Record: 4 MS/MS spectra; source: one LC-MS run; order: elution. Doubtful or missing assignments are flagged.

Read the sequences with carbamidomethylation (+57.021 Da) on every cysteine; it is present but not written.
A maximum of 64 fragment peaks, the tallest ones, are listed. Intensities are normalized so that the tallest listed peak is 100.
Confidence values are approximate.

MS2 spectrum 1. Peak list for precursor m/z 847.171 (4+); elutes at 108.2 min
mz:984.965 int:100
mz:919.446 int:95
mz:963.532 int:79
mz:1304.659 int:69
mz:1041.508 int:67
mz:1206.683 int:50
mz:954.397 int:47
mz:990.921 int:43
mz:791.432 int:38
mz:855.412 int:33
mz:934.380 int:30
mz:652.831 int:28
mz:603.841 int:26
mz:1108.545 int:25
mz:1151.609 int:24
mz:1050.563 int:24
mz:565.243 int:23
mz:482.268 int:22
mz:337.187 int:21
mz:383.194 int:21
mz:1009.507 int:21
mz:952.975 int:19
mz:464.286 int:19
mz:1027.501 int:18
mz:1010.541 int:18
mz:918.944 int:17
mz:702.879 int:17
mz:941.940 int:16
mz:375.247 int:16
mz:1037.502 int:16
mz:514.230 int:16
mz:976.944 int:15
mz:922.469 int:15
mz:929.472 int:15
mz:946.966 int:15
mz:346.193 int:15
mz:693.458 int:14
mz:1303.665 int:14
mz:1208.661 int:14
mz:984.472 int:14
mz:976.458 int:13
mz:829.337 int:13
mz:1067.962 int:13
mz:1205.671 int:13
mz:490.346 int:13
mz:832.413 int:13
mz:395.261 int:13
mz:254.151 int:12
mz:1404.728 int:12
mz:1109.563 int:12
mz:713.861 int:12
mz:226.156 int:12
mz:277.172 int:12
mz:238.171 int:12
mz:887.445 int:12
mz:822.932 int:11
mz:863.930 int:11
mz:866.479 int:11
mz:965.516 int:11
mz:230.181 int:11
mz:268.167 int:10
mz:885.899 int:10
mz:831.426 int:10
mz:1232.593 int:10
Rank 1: K[Label:2H(4)]DSDDGPIM[Oxidation]WVR[Label:13C(6)]PGEQMIPVADMPK[Label:2H(4)]S[Phospho]PFK[Label:2H(4)]
Reliability: fairly confident, 90%
Explained peaks:
mz:984.965 int:100 <b17++>
mz:919.446 int:95 <b16++>
mz:963.532 int:79 <?>
mz:1304.659 int:69 <y11>
mz:1041.508 int:67 <b18++>
mz:1206.683 int:50 <y11-H3PO4>
mz:954.397 int:47 <?>
mz:990.921 int:43 <?>
mz:791.432 int:38 <y6>
mz:855.412 int:33 <b15++>
mz:934.380 int:30 <?>
mz:652.831 int:28 <y11++>
mz:603.841 int:26 <y11-H3PO4++>
mz:1108.545 int:25 <y9>
mz:1151.609 int:24 <?>
mz:1050.563 int:24 <?>
mz:565.243 int:23 <b5>
mz:482.268 int:22 <?>
mz:337.187 int:21 <?>
mz:383.194 int:21 <internal DGPI>
mz:1009.507 int:21 <?>
mz:952.975 int:19 <?>
mz:464.286 int:19 <y4-H3PO4>
mz:1027.501 int:18 <?>
mz:1010.541 int:18 <?>
mz:918.944 int:17 <?>
mz:702.879 int:17 <?>
mz:941.940 int:16 <?>
mz:375.247 int:16 <?>
mz:1037.502 int:16 <y8>
mz:514.230 int:16 <?>
mz:976.944 int:15 <?>
mz:922.469 int:15 <y7>
mz:929.472 int:15 <?>
mz:946.966 int:15 <?>
mz:346.193 int:15 <?>
mz:693.458 int:14 <y6-H3PO4>
mz:1303.665 int:14 <?>
mz:1208.661 int:14 <?>
mz:984.472 int:14 <?>
mz:976.458 int:13 <b17-NH3++>
mz:829.337 int:13 <?>
mz:1067.962 int:13 <?>
mz:1205.671 int:13 <?>
mz:490.346 int:13 <?>
mz:832.413 int:13 <?>
mz:395.261 int:13 <y3>
mz:254.151 int:12 <?>
mz:1404.728 int:12 <?>
mz:1109.563 int:12 <?>
mz:713.861 int:12 <b12++>
mz:226.156 int:12 <?>
mz:277.172 int:12 <?>
mz:238.171 int:12 <?>
mz:887.445 int:12 <?>
mz:822.932 int:11 <?>
mz:863.930 int:11 <?>
mz:866.479 int:11 <?>
mz:965.516 int:11 <?>
mz:230.181 int:11 <internal PK[Label:2H(4)]>
mz:268.167 int:10 <internal GPI>
mz:885.899 int:10 <?>
mz:831.426 int:10 <?>
mz:1232.593 int:10 <b22++>

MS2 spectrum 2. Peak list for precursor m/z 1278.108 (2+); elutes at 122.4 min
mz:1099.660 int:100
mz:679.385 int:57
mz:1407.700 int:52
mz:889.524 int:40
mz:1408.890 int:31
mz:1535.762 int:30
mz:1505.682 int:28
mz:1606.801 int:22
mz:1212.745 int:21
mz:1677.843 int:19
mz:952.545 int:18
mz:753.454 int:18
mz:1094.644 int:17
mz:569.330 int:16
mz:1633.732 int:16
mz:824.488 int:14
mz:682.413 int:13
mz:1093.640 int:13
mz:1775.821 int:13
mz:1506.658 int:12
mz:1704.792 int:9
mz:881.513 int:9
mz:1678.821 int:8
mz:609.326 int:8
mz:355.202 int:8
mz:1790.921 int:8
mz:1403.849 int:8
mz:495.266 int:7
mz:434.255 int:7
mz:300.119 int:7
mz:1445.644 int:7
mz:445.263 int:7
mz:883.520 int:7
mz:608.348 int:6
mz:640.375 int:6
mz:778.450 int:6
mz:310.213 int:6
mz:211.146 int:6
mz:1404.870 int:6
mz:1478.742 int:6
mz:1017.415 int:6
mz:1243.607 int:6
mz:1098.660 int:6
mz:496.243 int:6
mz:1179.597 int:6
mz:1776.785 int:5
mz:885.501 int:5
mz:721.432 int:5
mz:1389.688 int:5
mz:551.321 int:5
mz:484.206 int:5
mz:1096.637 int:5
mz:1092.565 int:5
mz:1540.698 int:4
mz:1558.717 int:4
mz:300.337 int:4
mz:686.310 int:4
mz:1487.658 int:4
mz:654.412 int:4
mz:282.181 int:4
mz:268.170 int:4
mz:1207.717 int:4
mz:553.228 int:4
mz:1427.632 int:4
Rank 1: LSVSS[Phospho]LLAAGAPMSSSAS[Phospho]VPNLSSR[Label:13C(6)]
Reliability: doubtful, 15%
Close rivals: LSVS[Phospho]SLLAAGAPMSSSAS[Phospho]VPNLSSR[Label:13C(6)] (doubtful, 15%); LSVSS[Phospho]LLAAGAPMSSS[Phospho]ASVPNLSSR[Label:13C(6)] (doubtful, 10%); LSVS[Phospho]SLLAAGAPMSSS[Phospho]ASVPNLSSR[Label:13C(6)] (doubtful, 10%)
Explained peaks (top candidate):
mz:1099.660 int:100 <?>
mz:679.385 int:57 <y6>
mz:1407.700 int:52 <y14-H3PO4>
mz:889.524 int:40 <?>
mz:1408.890 int:31 <?>
mz:1535.762 int:30 <y16-H3PO4>
mz:1505.682 int:28 <y14>
mz:1606.801 int:22 <y17-H3PO4>
mz:1212.745 int:21 <?>
mz:1677.843 int:19 <y18-H3PO4>
mz:952.545 int:18 <b11-H3PO4>
mz:753.454 int:18 <b8-H3PO4>
mz:1094.644 int:17 <?>
mz:569.330 int:16 <b6-H3PO4>
mz:1633.732 int:16 <y16>
mz:824.488 int:14 <b9-H3PO4>
mz:682.413 int:13 <b7-H3PO4>
mz:1093.640 int:13 <?>
mz:1775.821 int:13 <y18>
mz:1506.658 int:12 <?>
mz:1704.792 int:9 <y17>
mz:881.513 int:9 <b10-H3PO4>
mz:1678.821 int:8 <?>
mz:609.326 int:8 <?>
mz:355.202 int:8 <y3>
mz:1790.921 int:8 <y19-H3PO4>
mz:1403.849 int:8 <?>
mz:495.266 int:7 <?>
mz:434.255 int:7 <?>
mz:300.119 int:7 <?>
mz:1445.644 int:7 <?>
mz:445.263 int:7 <?>
mz:883.520 int:7 <?>
mz:608.348 int:6 <?>
mz:640.375 int:6 <?>
mz:778.450 int:6 <y7>
mz:310.213 int:6 <?>
mz:211.146 int:6 <?>
mz:1404.870 int:6 <?>
mz:1478.742 int:6 <y15-H3PO4>
mz:1017.415 int:6 <?>
mz:1243.607 int:6 <?>
mz:1098.660 int:6 <?>
mz:496.243 int:6 <?>
mz:1179.597 int:6 <y12-H3PO4>
mz:1776.785 int:5 <?>
mz:885.501 int:5 <?>
mz:721.432 int:5 <?>
mz:1389.688 int:5 <?>
mz:551.321 int:5 <?>
mz:484.206 int:5 <?>
mz:1096.637 int:5 <?>
mz:1092.565 int:5 <y11-H3PO4>
mz:1540.698 int:4 <?>
mz:1558.717 int:4 <y15-H2O>
mz:300.337 int:4 <?>
mz:686.310 int:4 <?>
mz:1487.658 int:4 <y14-H2O>
mz:654.412 int:4 <?>
mz:282.181 int:4 <b3-H2O>
mz:268.170 int:4 <y2>
mz:1207.717 int:4 <?>
mz:553.228 int:4 <?>
mz:1427.632 int:4 <?>

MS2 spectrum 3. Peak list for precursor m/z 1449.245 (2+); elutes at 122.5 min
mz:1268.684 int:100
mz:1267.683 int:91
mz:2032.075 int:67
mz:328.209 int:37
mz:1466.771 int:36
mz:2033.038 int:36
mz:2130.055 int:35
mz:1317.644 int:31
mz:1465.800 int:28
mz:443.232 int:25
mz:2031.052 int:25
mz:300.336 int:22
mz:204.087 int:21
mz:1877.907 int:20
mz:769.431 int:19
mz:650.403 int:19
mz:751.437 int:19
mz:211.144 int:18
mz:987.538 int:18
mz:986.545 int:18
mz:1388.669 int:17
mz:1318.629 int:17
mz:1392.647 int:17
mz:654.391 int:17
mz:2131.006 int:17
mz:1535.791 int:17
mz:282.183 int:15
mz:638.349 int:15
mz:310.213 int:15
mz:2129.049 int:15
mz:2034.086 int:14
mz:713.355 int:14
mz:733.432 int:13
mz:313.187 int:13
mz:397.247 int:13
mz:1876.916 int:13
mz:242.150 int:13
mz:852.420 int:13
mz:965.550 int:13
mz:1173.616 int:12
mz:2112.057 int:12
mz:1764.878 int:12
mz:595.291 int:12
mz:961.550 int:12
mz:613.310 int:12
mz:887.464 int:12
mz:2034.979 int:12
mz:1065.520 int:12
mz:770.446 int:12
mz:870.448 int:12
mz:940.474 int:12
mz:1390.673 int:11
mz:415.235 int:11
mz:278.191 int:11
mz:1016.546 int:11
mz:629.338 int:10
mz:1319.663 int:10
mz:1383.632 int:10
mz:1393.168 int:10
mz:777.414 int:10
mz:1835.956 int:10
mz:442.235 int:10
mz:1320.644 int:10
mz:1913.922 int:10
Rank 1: APLVSSTLPVATQS[Phospho]PTPPSPLFSVDFR[Label:13C(6)]
Reliability: leaning, 70%
Close rivals: APLVSSTLPVAT[Phospho]QSPTPPSPLFSVDFR[Label:13C(6)] (doubtful, 15%)
Explained peaks (top candidate):
mz:1268.684 int:100 <y11 M+1>
mz:1267.683 int:91 <y11>
mz:2032.075 int:67 <?>
mz:328.209 int:37 <y2>
mz:1466.771 int:36 <?>
mz:2033.038 int:36 <?>
mz:2130.055 int:35 <y19 M+1>
mz:1317.644 int:31 <?>
mz:1465.800 int:28 <?>
mz:443.232 int:25 <y3>
mz:2031.052 int:25 <?>
mz:300.336 int:22 <?>
mz:204.087 int:21 <?>
mz:1877.907 int:20 <?>
mz:769.431 int:19 <?>
mz:650.403 int:19 <?>
mz:751.437 int:19 <b8-H2O>
mz:211.144 int:18 <?>
mz:987.538 int:18 <?>
mz:986.545 int:18 <y8>
mz:1388.669 int:17 <?>
mz:1318.629 int:17 <?>
mz:1392.647 int:17 <?>
mz:654.391 int:17 <?>
mz:2131.006 int:17 <?>
mz:1535.791 int:17 <?>
mz:282.183 int:15 <b3>
mz:638.349 int:15 <b7-H2O>
mz:310.213 int:15 <internal PLV>
mz:2129.049 int:15 <y19>
mz:2034.086 int:14 <?>
mz:713.355 int:14 <?>
mz:733.432 int:13 <?>
mz:313.187 int:13 <?>
mz:397.247 int:13 <internal PLVS>
mz:1876.916 int:13 <?>
mz:242.150 int:13 <?>
mz:852.420 int:13 <?>
mz:965.550 int:13 <?>
mz:1173.616 int:12 <?>
mz:2112.057 int:12 <?>
mz:1764.878 int:12 <?>
mz:595.291 int:12 <?>
mz:961.550 int:12 <?>
mz:613.310 int:12 <?>
mz:887.464 int:12 <?>
mz:2034.979 int:12 <?>
mz:1065.520 int:12 <?>
mz:770.446 int:12 <?>
mz:870.448 int:12 <?>
mz:940.474 int:12 <?>
mz:1390.673 int:11 <?>
mz:415.235 int:11 <?>
mz:278.191 int:11 <?>
mz:1016.546 int:11 <?>
mz:629.338 int:10 <y5>
mz:1319.663 int:10 <?>
mz:1383.632 int:10 <?>
mz:1393.168 int:10 <?>
mz:777.414 int:10 <?>
mz:1835.956 int:10 <?>
mz:442.235 int:10 <?>
mz:1320.644 int:10 <?>
mz:1913.922 int:10 <?>

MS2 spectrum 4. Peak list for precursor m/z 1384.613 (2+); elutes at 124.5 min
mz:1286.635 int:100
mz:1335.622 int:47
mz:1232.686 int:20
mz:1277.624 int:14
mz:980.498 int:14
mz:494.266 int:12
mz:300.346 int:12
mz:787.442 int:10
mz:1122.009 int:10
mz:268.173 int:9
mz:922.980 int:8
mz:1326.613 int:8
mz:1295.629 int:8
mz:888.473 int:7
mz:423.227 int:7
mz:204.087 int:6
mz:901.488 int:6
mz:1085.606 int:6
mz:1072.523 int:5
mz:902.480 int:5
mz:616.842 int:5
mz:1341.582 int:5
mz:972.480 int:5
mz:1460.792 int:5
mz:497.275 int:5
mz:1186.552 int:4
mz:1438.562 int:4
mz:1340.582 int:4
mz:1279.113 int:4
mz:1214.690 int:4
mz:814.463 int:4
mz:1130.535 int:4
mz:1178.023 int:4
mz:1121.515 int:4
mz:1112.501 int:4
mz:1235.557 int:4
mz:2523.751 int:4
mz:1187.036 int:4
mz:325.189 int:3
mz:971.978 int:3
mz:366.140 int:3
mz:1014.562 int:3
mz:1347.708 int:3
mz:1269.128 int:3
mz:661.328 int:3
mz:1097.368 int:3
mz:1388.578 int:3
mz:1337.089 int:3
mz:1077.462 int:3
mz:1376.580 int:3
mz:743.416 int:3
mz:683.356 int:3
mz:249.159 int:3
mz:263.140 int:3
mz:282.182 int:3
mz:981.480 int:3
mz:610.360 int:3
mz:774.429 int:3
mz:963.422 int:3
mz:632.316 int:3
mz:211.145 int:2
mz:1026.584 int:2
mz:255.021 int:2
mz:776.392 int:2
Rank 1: SLLDS[Phospho]DDS[Phospho]SDLLDFALSASR[Label:13C(6)]PESR[Label:13C(6)]
Reliability: leaning, 80%
Close rivals: S[Phospho]LLDSDDS[Phospho]SDLLDFALSASR[Label:13C(6)]PESR[Label:13C(6)] (doubtful, 15%)
Explained peaks (top candidate):
mz:1286.635 int:100 <?>
mz:1335.622 int:47 <precursor-H3PO4++>
mz:1232.686 int:20 <y11>
mz:1277.624 int:14 <?>
mz:980.498 int:14 <y18-H3PO4++>
mz:494.266 int:12 <y4>
mz:300.346 int:12 <?>
mz:787.442 int:10 <y14++>
mz:1122.009 int:10 <y20-H3PO4++ M+1>
mz:268.173 int:9 <y2>
mz:922.980 int:8 <y17-H3PO4++>
mz:1326.613 int:8 <?>
mz:1295.629 int:8 <?>
mz:888.473 int:7 <y16++>
mz:423.227 int:7 <?>
mz:204.087 int:6 <?>
mz:901.488 int:6 <y8>
mz:1085.606 int:6 <y10>
mz:1072.523 int:5 <?>
mz:902.480 int:5 <?>
mz:616.842 int:5 <?>
mz:1341.582 int:5 <?>
mz:972.480 int:5 <y17++ M+1>
mz:1460.792 int:5 <y13>
mz:497.275 int:5 <?>
mz:1186.552 int:4 <?>
mz:1438.562 int:4 <b13-H3PO4>
mz:1340.582 int:4 <?>
mz:1279.113 int:4 <?>
mz:1214.690 int:4 <y11-H2O>
mz:814.463 int:4 <y7>
mz:1130.535 int:4 <?>
mz:1178.023 int:4 <?>
mz:1121.515 int:4 <y20-H3PO4++>
mz:1112.501 int:4 <?>
mz:1235.557 int:4 <y22-H3PO4++>
mz:2523.751 int:4 <?>
mz:1187.036 int:4 <?>
mz:325.189 int:3 <?>
mz:971.978 int:3 <y17++>
mz:366.140 int:3 <?>
mz:1014.562 int:3 <y9>
mz:1347.708 int:3 <y12>
mz:1269.128 int:3 <?>
mz:661.328 int:3 <?>
mz:1097.368 int:3 <b10-H3PO4>
mz:1388.578 int:3 <?>
mz:1337.089 int:3 <?>
mz:1077.462 int:3 <?>
mz:1376.580 int:3 <?>
mz:743.416 int:3 <y6>
mz:683.356 int:3 <?>
mz:249.159 int:3 <?>
mz:263.140 int:3 <?>
mz:282.182 int:3 <?>
mz:981.480 int:3 <?>
mz:610.360 int:3 <?>
mz:774.429 int:3 <?>
mz:963.422 int:3 <?>
mz:632.316 int:3 <?>
mz:211.145 int:2 <?>
mz:1026.584 int:2 <?>
mz:255.021 int:2 <?>
mz:776.392 int:2 <?>

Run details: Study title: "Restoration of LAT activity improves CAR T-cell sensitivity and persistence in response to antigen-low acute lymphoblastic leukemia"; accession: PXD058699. The sample was prepared from Homo sapiens. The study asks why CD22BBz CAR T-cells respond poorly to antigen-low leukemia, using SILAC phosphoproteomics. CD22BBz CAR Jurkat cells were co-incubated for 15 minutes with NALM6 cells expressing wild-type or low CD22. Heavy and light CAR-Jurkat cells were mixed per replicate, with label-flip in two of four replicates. Sample conditions: strain: Jurkat (CD22BBz CAR clone) co-incubated with NALM6; material: cells; time: 15 min co-incubation; extract: phosphopeptides (TiO2 and Fe-NTA enrichment); fraction: high pH fraction 11. Cleaved with trypsin. Mass spectrometer Q Exactive HF-X, fragmentation HCD.